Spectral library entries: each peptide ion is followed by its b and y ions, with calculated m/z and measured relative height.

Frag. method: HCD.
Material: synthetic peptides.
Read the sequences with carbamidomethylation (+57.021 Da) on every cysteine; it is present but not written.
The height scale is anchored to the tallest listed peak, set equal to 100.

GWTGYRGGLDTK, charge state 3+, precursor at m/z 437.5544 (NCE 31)
147.113 28 y1+
244.108 37 b2+
248.160 100 y2+
345.156 2 b3+
363.187 4 y3+
455.243 3 y8++
483.754 24 y9++
534.278 73 y10++
590.314 3 y6+
721.342 1 b6+
746.416 1 y7+
966.500 1 y9+

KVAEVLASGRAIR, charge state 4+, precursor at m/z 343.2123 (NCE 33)
175.119 18 y1+
214.629 1 b4++
228.171 2 b2+
258.174 1 y4++
286.685 4 y5++
288.203 3 y2+
299.208 3 b3+
330.201 25 y6++
359.240 6 y3+
365.720 100 y7++
422.262 40 y8++
428.250 10 b4+
471.796 2 y9++
527.319 10 b5+
572.363 1 y5+
640.403 1 b6+
659.395 1 y6+
730.432 1 y7+

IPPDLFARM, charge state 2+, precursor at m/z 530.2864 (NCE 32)
150.058 1 y1+
211.144 10 b2+
306.159 1 y2+
377.197 1 y3+
423.224 1 b4+
425.218 16 y7++
455.761 1 b8++
473.744 100 y8++
524.265 4 y4+
637.349 11 y5+
752.376 7 y6+
849.429 77 y7+
946.482 5 y8+

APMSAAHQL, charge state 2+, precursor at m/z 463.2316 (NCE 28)
132.102 1 y1+
169.097 29 b2+
260.160 7 y2+
300.138 4 b3+
333.655 1 b7++
379.187 2 y7++
387.170 4 b4+
397.219 15 y3+
397.684 7 b8++
427.713 100 y8++
458.207 3 b5+
468.257 9 y4+
529.244 1 b6+
539.294 12 y5+
626.326 63 y6+
666.303 6 b7+
757.366 59 y7+
794.361 1 b8+
854.419 8 y8+

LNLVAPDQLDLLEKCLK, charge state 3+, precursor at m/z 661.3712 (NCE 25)
147.113 1 y1+
228.134 48 b2+
260.197 1 y2+
341.218 23 b3+
420.228 1 y3+
440.287 5 b4+
452.270 1 y7++
511.324 2 b5+
548.323 2 y4+
630.355 2 y10++
677.365 1 y5+
687.869 2 y11++
736.395 60 y12++
771.913 100 y13++
790.449 1 y6+
821.448 62 y14++
877.990 46 y15++
903.533 2 y7+
935.011 9 y16++
1018.560 1 y8+
1131.644 1 y9+
1259.703 1 y10+
1471.782 1 y12+

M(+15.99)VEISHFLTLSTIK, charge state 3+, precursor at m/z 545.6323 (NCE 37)
147.113 100 y1+
247.111 27 b2+
260.197 52 y2+
357.168 9 b6++
361.245 23 y3+
376.154 17 b3+
430.702 7 b7++
448.277 44 y4+
487.244 3 b8++
489.238 5 b4+
530.313 39 y9++
561.361 28 y5+
573.830 27 y10++
576.270 25 b5+
630.372 9 y11++
662.408 90 y6+
694.893 18 y12++
713.329 6 b6+
744.427 5 y13++
775.492 87 y7+
860.397 4 b7+
922.561 70 y8+
1059.620 11 y9+
1146.652 14 y10+

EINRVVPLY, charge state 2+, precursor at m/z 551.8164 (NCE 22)
182.081 28 y1+
243.134 1 b2+
295.165 3 y2+
306.677 1 b5++
356.211 7 b6++
392.218 97 y3+
404.737 36 b7++
461.279 9 b8++
487.295 1 y8++
491.286 3 y4+
513.278 1 b4+
590.355 1 y5+
612.346 4 b5+
711.415 100 b6+
746.456 1 y6+
808.468 1 b7+
860.499 3 y7+
921.552 23 b8+

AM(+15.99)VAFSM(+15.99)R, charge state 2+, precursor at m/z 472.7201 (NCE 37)
175.119 23 y1+
219.080 100 b2+
278.631 1 y4++
318.148 24 b3+
322.154 2 y2+
363.684 2 y6++
389.185 2 b4+
409.186 10 y3+
556.255 25 y4+
627.292 41 y5+
726.360 28 y6+

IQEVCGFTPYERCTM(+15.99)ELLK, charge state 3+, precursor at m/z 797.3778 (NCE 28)
147.113 9 y1+
242.150 63 b2+
260.197 7 y2+
371.193 40 b3+
373.281 4 y3+
470.261 10 b4+
502.324 3 y4+
728.352 25 y11++
778.876 26 y12++
852.410 5 y13++
880.921 41 y14++
960.936 76 y15++
1010.470 49 y16++
1065.968 8 b17++
1074.992 100 y17++
1139.021 8 y18++

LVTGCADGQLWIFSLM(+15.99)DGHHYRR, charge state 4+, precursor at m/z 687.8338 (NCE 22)
213.160 28 b2+
314.207 5 b3+
413.215 3 y6++
478.895 5 y11+++
516.589 7 y12+++
531.260 3 b5+
578.616 13 y13+++
600.788 6 y9++
602.297 6 b6+
616.310 7 y14+++
644.304 24 y10++
716.346 4 y17+++
717.324 4 b7+
717.838 100 y11++
774.380 75 y12++
793.369 11 y19+++
812.376 10 y20+++
846.058 45 y21+++
867.420 41 y13++
902.404 17 b9+
923.962 15 y14++
1015.488 22 b10+
1016.502 17 y16++
1109.534 5 y18++
1201.567 8 b11+

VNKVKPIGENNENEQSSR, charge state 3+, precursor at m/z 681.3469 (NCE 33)
175.119 10 y1+
214.119 23 b2+
262.151 15 y2+
285.192 1 b5++
342.214 27 b3+
349.183 35 y3+
360.667 2 y6++
441.282 41 b4+
477.242 45 y4+
483.293 3 b9++
540.314 6 b10++
569.377 7 b5+
597.336 6 b11++
606.284 42 y5+
661.857 5 b12++
666.430 2 b6+
688.805 2 y12++
720.327 100 y6+
737.332 33 y13++
779.514 8 b7+
801.379 27 y14++
836.535 4 b8+
849.370 40 y7+
850.914 13 y15++
914.961 20 y16++
963.413 27 y8+
965.578 7 b9+
971.982 5 y17++
1077.456 14 y9+
1079.621 6 b10+
1193.664 2 b11+
1206.498 4 y10+
1263.520 19 y11+
1322.706 1 b12+
1376.604 2 y12+
1473.656 19 y13+
1601.751 3 y14+

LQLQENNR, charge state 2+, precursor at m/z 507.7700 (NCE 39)
175.119 54 y1+
242.150 73 b2+
289.162 7 y2+
403.205 22 y3+
532.247 32 y4+
660.306 48 y5+
773.390 100 y6+

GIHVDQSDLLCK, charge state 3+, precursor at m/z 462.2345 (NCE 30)
147.113 23 y1+
171.113 2 b2+
210.617 1 y3++
261.637 8 b5++
267.159 8 y4++
307.143 100 y2+
308.172 35 b3+
325.666 4 b6++
369.182 7 b7++
407.240 22 b4+
420.228 94 y3+
426.696 1 b8++
522.267 40 b5+
533.312 60 y4+
648.339 45 y5+
650.326 24 b6+
735.371 24 y6+
737.358 6 b7+
852.385 20 b8+
965.469 2 b9+